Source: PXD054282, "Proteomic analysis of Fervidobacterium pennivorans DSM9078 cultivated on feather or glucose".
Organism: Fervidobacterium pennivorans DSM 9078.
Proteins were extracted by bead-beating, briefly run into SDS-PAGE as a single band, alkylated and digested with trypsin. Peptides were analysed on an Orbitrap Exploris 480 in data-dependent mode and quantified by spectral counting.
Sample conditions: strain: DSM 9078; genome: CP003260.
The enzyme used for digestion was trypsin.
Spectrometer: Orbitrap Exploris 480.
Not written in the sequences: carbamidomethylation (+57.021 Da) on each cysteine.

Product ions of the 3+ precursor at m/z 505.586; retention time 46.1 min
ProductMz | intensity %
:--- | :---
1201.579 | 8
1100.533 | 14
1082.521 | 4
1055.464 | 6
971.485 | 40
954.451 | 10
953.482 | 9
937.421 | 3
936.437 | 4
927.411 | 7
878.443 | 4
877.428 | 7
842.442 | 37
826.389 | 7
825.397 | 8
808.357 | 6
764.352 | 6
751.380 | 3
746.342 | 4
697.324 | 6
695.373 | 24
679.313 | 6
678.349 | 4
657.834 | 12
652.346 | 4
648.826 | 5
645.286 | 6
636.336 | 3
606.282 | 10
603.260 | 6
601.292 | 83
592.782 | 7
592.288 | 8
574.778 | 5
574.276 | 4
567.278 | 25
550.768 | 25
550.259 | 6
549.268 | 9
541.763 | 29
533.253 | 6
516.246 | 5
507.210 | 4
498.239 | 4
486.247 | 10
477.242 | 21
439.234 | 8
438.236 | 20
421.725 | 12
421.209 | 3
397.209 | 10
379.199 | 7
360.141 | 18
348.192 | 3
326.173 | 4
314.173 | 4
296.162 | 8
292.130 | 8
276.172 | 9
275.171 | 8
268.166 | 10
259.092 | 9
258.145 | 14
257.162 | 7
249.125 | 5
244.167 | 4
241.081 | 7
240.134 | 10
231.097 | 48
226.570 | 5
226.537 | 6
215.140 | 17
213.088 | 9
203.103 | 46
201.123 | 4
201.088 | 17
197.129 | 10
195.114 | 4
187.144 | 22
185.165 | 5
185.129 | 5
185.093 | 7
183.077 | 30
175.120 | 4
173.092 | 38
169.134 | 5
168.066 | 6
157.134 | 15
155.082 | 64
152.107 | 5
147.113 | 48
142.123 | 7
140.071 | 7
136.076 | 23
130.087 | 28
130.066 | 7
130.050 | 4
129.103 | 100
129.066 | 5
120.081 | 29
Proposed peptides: {"EALTEEFKEYQK": "confident"}
PTMs: none
Elemental formula: C68H103N15O24
Theoretical neutral mass: 1513.7300 Da
Explained intensity: 76%
Cleavages seen: 10 of 11
Protein: Serine hydroxymethyltransferase (glyA, H9UAC1)
Observed mass: 1513.736 Da
Peak assignments: [(147.113, "y1"), (275.171, "y2"), (438.236, "y3"), (567.278, "y4"), (695.373, "y5"), (348.192, "y5 2+"), (842.442, "y6"), (421.725, "y6 2+"), (971.485, "y7"), (486.247, "y7 2+"), (1100.533, "y8"), (550.768, "y8 2+"), (1201.579, "y9"), (601.292, "y9 2+"), (657.834, "y10 2+"), (201.088, "b2"), (314.173, "b3"), (129.103, "y1-H2O"), (130.087, "y1-NH3"), (257.162, "y2-H2O"), (258.145, "y2-NH3"), (421.209, "y3-NH3"), (549.268, "y4-H2O"), (678.349, "y5-NH3"), (953.482, "y7-H2O"), (954.451, "y7-NH3"), (477.242, "y7-H2O 2+"), (1082.521, "y8-H2O"), (541.763, "y8-H2O 2+"), (592.288, "y9-H2O 2+"), (592.782, "y9-NH3 2+"), (648.826, "y10-H2O 2+"), (183.077, "b2-H2O"), (296.162, "b3-H2O"), (397.209, "b4-H2O"), (173.092, "a2"), (157.134, "int(AL-CO)"), (185.129, "int(AL)"), (187.144, "int(LT-CO)"), (197.129, "int(LT-H2O)"), (203.103, "int(TE-CO)"), (213.088, "int(TE-H2O)"), (215.140, "int(LT)"), (231.097, "int(TE)"), (241.081, "int(EE-H2O)"), (259.092, "int(EE)"), (276.172, "int(FK)"), (292.130, "int(YQ)"), (360.141, "int(TEE)"), (507.210, "int(TEEF)"), (120.081, "F immonium"), (136.076, "Y immonium")]